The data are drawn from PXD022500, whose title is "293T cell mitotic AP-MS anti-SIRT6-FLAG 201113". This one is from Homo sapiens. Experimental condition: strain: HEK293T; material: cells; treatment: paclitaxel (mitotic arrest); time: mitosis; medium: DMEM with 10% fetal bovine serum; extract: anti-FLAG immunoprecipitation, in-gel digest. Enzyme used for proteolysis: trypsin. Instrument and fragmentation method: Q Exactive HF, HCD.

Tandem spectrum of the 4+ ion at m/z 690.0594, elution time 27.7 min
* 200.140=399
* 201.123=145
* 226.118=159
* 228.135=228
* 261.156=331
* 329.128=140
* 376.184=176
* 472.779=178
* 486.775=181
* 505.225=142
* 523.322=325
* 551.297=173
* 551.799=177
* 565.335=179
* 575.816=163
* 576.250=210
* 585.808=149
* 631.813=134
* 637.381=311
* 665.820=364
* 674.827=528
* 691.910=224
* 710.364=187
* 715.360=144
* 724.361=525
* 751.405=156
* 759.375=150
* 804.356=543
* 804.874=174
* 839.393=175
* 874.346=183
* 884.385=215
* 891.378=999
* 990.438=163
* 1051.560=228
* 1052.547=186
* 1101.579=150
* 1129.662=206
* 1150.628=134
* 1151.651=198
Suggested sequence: FKRPIGSWEC[Carbamidomethyl]SVC[Carbamidomethyl]C[Carbamidomethyl]VSNNAEDNK (0.90)
Formula: C114H177N35O39S3; Calculated mass: 2756.2105 Da; Backbone bonds with an ion: 10 of 22; Protein's organism: Homo sapiens; Precursor neutral mass: 2756.208 Da; Residues whose order the peaks leave open: F1-W8, C10-S11, N17-A19, N22-K23
Explained peaks:
* 261.156 = y2
* 376.184 = y3
* 486.775 = b8 2+
* 505.225 = y4
* 551.297 = b9 2+
* 551.799 = b9 2+ isotope
* 665.820 = b11-H2O 2+
* 674.827 = b11 2+
* 715.360 = b12-H2O 2+
* 724.361 = b12 2+
* 804.356 = y7
* 874.346 = y8-NH3
* 884.385 = b14 2+
* 891.378 = y8
* 990.438 = y9
* 1101.579 = b9